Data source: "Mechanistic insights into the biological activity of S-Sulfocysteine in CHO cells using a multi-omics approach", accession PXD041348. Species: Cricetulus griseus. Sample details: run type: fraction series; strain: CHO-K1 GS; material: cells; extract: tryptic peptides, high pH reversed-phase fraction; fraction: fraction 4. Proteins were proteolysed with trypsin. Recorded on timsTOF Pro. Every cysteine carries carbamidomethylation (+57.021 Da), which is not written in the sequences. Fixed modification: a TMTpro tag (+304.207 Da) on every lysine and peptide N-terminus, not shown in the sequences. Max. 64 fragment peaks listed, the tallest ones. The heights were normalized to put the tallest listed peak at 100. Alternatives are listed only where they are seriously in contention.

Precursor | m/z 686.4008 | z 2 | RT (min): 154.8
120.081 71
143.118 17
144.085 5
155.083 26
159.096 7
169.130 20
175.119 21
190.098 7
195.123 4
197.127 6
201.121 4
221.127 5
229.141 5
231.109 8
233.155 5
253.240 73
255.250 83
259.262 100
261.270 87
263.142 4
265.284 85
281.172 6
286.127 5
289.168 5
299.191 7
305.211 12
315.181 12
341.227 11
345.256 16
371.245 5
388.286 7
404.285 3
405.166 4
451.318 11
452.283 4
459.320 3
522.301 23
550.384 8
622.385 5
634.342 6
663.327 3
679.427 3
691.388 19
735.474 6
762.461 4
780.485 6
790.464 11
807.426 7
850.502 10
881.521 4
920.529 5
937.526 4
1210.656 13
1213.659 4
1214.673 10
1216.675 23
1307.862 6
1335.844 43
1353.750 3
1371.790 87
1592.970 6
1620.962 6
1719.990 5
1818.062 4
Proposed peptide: FIGLDSIFR 90%
Formula: C59[13C]7H103N13[15N]2O16; Error: -0.9 ppm; Backbone bonds with an ion: 7 of 8; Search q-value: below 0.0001; Neutral mass: 1370.787 Da
What each peak is:
ion	m/z
Imm-F	120.081
y1	175.119
b1	452.283
y4	522.301
b3	622.385
b4	735.474
y7	807.426
b5	850.502
y8	920.529
b6	937.526
prec	1371.790
Apparently also in the isolation window: VETGVLKPGMVVTFAPVNVTTEVK, 5+, precursor 686.41. Ions: y1 451.318, y3 679.427, b5 790.464, y5 881.521, b7 1335.844, b10 1620.962